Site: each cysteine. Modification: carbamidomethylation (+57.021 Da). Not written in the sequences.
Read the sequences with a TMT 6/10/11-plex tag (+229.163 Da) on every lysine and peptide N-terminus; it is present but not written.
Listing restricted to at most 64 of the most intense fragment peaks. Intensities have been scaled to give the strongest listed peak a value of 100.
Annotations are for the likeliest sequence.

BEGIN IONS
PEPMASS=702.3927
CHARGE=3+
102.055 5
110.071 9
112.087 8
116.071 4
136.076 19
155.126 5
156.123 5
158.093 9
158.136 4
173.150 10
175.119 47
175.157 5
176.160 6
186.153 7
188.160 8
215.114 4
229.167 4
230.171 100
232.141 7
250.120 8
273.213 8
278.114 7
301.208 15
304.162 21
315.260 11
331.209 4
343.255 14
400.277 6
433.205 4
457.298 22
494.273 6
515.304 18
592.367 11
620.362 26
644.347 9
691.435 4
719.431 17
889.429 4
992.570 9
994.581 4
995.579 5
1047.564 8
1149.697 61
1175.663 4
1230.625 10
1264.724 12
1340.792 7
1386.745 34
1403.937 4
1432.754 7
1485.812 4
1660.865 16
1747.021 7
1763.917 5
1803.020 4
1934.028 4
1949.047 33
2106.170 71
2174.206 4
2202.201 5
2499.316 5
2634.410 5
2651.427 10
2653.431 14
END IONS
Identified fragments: 102.055: imm(E), 112.087: imm(R-NH3), 136.076: imm(Y), 158.093: y1-NH3, 175.119: y1, 230.171: cleaved tag, 304.162: y2, 315.260: a1, 343.255: b1, 433.205: y3, 457.298: b2, 592.367: a3, 620.362: b3, 691.435: a4, 719.431: b4, 1047.564: y6, 1386.745: y9, 1485.812: y10
Best candidate: LNYVPLEKQEEER, 99%
Molecular formula: C88[13C]8H155N21[15N]2O29; Backbone bonds with an ion: 8 of 12; Protein: Probable ATP-dependent RNA helicase DDX46 (DDX46, Q7L014); Protein positions: 908-920; Residues the ladder does not order: P5-E7, K8-E10

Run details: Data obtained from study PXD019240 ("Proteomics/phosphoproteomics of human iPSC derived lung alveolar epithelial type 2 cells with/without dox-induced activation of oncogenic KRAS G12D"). Sampled organism(s): Homo sapiens. Digestion: trypsin. Measurements were performed with Q Exactive HF-X as the instrument. The peak lists were processed by MaxQuant, which moves fragments of known charge to their 1+ m/z.